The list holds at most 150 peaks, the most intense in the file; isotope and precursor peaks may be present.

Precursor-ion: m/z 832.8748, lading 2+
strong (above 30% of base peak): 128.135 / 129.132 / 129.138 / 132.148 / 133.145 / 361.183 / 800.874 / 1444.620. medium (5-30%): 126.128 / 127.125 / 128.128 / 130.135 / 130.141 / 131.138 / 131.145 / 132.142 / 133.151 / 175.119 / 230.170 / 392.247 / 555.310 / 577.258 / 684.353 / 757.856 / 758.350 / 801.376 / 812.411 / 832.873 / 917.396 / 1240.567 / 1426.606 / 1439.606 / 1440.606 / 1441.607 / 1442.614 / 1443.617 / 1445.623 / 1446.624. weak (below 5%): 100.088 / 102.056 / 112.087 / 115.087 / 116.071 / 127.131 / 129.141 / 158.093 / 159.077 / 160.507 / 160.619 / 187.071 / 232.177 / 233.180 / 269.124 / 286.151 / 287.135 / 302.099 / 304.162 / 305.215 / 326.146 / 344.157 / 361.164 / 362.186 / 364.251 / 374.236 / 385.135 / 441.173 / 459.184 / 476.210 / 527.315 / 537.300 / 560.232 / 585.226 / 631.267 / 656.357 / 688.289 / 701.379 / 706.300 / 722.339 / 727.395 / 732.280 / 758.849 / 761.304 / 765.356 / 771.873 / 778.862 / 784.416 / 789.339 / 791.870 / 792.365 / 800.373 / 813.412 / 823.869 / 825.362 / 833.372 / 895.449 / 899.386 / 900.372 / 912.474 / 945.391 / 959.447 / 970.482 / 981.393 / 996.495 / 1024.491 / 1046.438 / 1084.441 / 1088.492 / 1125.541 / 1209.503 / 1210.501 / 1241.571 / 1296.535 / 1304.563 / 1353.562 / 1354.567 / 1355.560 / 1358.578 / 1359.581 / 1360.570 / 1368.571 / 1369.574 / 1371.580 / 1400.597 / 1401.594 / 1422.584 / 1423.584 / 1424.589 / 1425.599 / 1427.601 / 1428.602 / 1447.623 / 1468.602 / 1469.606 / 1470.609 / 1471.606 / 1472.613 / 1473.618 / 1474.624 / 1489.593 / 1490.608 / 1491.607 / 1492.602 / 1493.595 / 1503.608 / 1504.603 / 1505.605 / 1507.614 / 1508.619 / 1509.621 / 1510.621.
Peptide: [TMTpro]-SYEQM[Oxidation]ETDGER
Assignment confidence: 0.99
Other contenders: none found
Modified residues: a TMTpro tag on the N-terminus and oxidation on M5
Calculated monoisotopic mass: 1663.7320 Da
Precursor error: +1.8 ppm
Annotation: {"175.119": "y1", "304.162": "y2", "361.183": "y3", "476.210": "y4", "577.258": "y5", "706.300": "y6", "981.393": "y8", "392.247": "b1", "555.310": "b2", "684.353": "b3", "812.411": "b4", "959.447": "b5", "1088.492": "b6", "1304.563": "b8", "158.093": "y1-NH3", "286.151": "y2-H2O", "287.135": "y2-NH3", "344.157": "y3-NH3", "459.184": "y4-NH3", "560.232": "y5-NH3", "688.289": "y6-H2O", "789.339": "y7-CH4SO", "917.396": "y8-CH4SO", "1046.438": "y9-CH4SO", "1209.503": "y10-CH4SO", "537.300": "b2-H2O", "895.449": "b5-CH4SO", "1024.491": "b6-CH4SO", "1125.541": "b7-CH4SO", "1240.567": "b8-CH4SO", "1472.613": "b10-H2O", "364.251": "a1", "527.315": "a2", "656.357": "a3", "784.416": "a4", "800.874": "precursor-CH4SO 2+", "823.869": "precursor-H2O 2+", "832.873": "precursor 2+", "302.099": "internal DGE", "102.056": "imm(E)", "112.087": "imm(R-NH3)", "305.215": "whole tag", "126.128": "tag reporter", "127.125": "tag reporter", "127.131": "tag reporter", "128.128": "tag reporter", "128.135": "tag reporter", "129.132": "tag reporter", "129.138": "tag reporter", "129.141": "tag reporter", "130.135": "tag reporter", "130.141": "tag reporter", "131.138": "tag reporter", "131.145": "tag reporter", "132.142": "tag reporter", "132.148": "tag reporter", "133.145": "tag reporter", "133.151": "tag reporter", "362.186": "y3 isotope", "801.376": "precursor-CH4SO 2+ isotope", "813.412": "b4 isotope", "833.372": "precursor 2+ isotope", "1210.501": "y10-CH4SO isotope", "1241.571": "b8-CH4SO isotope", "1473.618": "b10-H2O isotope", "1474.624": "b10-H2O 2nd isotope"}

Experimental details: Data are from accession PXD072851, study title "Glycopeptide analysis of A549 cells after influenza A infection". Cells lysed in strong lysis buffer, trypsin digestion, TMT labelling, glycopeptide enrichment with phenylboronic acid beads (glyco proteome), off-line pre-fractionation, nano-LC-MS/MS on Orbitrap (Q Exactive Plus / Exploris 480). The sample: organism: Homo sapiens; influenza A virus; strain: A549; material: cells; fraction: F13. Digest: trypsin. Ions fragmented via HCD.